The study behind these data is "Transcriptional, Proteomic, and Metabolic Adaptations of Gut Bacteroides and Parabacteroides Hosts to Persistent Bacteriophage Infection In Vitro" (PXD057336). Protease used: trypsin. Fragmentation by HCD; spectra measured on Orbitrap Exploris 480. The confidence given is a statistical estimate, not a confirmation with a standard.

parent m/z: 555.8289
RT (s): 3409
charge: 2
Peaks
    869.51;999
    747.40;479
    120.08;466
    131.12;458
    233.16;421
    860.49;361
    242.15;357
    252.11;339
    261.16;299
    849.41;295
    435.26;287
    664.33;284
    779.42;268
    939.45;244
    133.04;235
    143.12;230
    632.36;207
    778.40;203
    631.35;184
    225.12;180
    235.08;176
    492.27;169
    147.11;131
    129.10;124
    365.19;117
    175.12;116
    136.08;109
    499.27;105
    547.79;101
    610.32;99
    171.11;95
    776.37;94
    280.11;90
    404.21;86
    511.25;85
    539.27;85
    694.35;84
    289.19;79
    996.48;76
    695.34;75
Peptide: LQPNEGIVLK
Match probability: 60%
Peak labels: 129.10 y1-H2O, 147.11 y1, 225.12 b2-NH3, 242.15 b2, 435.26 y8^2, 511.25 int PNEGI, 610.32 int PNEGIV, 869.51 y8